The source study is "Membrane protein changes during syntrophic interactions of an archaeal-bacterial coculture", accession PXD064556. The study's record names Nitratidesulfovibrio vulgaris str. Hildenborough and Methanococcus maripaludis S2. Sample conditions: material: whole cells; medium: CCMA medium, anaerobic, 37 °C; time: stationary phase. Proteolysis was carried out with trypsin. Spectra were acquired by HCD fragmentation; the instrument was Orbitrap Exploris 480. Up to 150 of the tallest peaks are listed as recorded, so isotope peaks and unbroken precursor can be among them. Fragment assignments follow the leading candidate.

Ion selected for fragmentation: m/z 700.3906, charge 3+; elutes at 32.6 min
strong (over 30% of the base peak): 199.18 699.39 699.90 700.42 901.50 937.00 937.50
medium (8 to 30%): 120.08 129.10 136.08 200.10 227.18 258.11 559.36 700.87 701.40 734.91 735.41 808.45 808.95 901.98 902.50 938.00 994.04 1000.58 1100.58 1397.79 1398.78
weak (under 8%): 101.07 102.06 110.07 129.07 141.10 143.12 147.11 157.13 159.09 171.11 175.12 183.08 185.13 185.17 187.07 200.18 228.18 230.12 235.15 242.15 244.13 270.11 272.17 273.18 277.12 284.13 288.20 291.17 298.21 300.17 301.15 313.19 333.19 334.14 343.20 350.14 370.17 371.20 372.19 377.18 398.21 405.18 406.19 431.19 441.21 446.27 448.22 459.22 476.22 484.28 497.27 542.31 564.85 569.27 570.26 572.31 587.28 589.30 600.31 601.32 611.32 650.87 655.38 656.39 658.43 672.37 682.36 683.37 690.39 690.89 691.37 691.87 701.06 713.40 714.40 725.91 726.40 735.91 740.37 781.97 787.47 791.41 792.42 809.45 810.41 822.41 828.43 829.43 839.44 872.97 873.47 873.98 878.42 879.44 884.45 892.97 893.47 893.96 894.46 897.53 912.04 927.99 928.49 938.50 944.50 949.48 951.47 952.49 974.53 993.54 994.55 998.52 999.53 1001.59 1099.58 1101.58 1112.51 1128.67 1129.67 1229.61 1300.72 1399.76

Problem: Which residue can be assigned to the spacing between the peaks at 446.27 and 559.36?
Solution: Peak-to-peak difference 113.09; matches leucine or isoleucine (L/I), residue mass 113.08.

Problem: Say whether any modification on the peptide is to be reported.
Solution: No, nothing to report.

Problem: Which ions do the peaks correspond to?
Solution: [(175.12, "y1"), (333.19, "y3"), (446.27, "y4"), (559.36, "y5"), (658.43, "y6"), (787.47, "y7"), (901.50, "y8"), (1000.58, "y9"), (1128.67, "y10"), (564.85, "y10 2+"), (1300.72, "y12"), (650.87, "y12 2+"), (1397.79, "y13"), (734.91, "y14 2+"), (808.45, "y15 2+"), (872.97, "y16 2+"), (937.00, "y18 2+"), (993.54, "y19 2+"), (227.18, "b2"), (298.21, "b3"), (484.28, "b5"), (1099.58, "b11"), (690.39, "y13-H2O 2+"), (690.89, "y13-NH3 2+"), (725.91, "y14-H2O 2+"), (726.40, "y14-NH3 2+"), (892.97, "y17-NH3 2+"), (927.99, "y18-H2O 2+"), (928.49, "y18-NH3 2+"), (199.18, "a2"), (101.07, "internal AG-CO"), (129.07, "internal AG"), (157.13, "internal LA-CO"), (185.13, "internal LA"), (187.07, "internal GE"), (242.15, "internal LAG"), (244.13, "internal DK"), (258.11, "internal AGE"), (270.11, "internal PGD"), (277.12, "internal EF"), (301.15, "internal GDK"), (334.14, "internal GEF"), (371.20, "internal LAGE"), (398.21, "internal PGDK"), (405.18, "internal AGEF"), (497.27, "internal PGDKV"), (611.32, "internal PGDKVN"), (102.06, "imm(E)"), (120.08, "imm(F)"), (200.18, "a2 iso1"), (228.18, "b2 iso1"), (735.41, "y14 2+ iso1"), (735.91, "y14 2+ iso2"), (808.95, "y15 2+ iso1"), (809.45, "y15 2+ iso2"), (873.47, "y16 2+ iso1"), (873.98, "y16 2+ iso2"), (893.47, "y17-NH3 2+ iso1"), (902.50, "y8 iso1"), (937.50, "y18 2+ iso1"), (938.00, "y18 2+ iso2"), (938.50, "y18 2+ iso3"), (994.04, "y19 2+ iso1"), (994.55, "y19 2+ iso2"), (1001.59, "y9 iso1"), (1129.67, "y10 iso1")]

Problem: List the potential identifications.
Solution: ILAGEFAPGDKVNEVLLASR (firm, 99%)